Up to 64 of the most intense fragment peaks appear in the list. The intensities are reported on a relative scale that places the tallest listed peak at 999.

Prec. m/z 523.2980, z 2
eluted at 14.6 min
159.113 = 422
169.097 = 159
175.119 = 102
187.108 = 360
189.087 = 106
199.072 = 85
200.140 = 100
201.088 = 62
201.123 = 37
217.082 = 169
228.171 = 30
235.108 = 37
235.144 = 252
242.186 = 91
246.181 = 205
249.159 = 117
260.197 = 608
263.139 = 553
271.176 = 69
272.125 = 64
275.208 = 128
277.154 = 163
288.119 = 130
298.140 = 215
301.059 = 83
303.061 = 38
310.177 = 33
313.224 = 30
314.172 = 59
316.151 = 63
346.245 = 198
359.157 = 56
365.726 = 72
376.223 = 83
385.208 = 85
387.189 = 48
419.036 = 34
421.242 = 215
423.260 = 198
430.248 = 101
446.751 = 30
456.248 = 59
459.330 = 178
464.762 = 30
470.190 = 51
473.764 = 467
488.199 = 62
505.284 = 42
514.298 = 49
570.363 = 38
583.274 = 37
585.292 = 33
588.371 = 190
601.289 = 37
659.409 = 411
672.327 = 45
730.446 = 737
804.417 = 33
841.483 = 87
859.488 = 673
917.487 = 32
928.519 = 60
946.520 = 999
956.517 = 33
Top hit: VSEAAEIAKK
Estimated confidence: 99%
Alternatives: none close
Precursor mass error: -0.1 ppm
Matched intensity: 68%
Cleavages seen: 8 of 9
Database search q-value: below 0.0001
Source protein: Pyruvate carboxylase c-terminal domain (pycA, O67484)
Residues: 288-297
Precursor neutral mass: 1044.581 Da
Labelled peaks:
| m/z | ion |
|---|---|
| 946.520 | y9 |
| 730.446 | y7 |
| 859.488 | y8 |
| 473.764 | y9^2 |
| 159.113 | a2 |
| 659.409 | y6 |
| 187.108 | b2 |
| 298.140 | b3-H2O |
| 421.242 | y8-H2O^2 |
| 346.245 | y3 |
| 588.371 | y5 |
| 459.330 | y4 |
| 217.082 | int SE |
| 169.097 | b2-H2O |
| 288.119 | int SEA |
| 275.208 | y2 |
| 189.087 | int SE-CO |
| 430.248 | y8^2 |
| 200.140 | int AK |
| 841.483 | y8-H2O |
| 199.072 | int SE-H2O |
| 385.208 | int AAEI |
| 365.726 | y7^2 |
| 272.125 | int EAA |
| 316.151 | b3 |
| 201.088 | int EA |
| 928.519 | y9-H2O |
| 314.172 | int AEI |
| 359.157 | int SEAA |
| 514.298 | precursor-H2O^2 |
| 387.189 | b4 |
| 570.363 | y5-H2O |
| 464.762 | y9-H2O^2 |
| 313.224 | int IAK |

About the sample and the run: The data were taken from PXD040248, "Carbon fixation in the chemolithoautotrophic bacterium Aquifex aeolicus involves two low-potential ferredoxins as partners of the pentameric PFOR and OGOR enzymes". The analysed material came from Aquifex aeolicus. For digestion, trypsin was used. Spectra were recorded on Q Exactive using HCD fragmentation.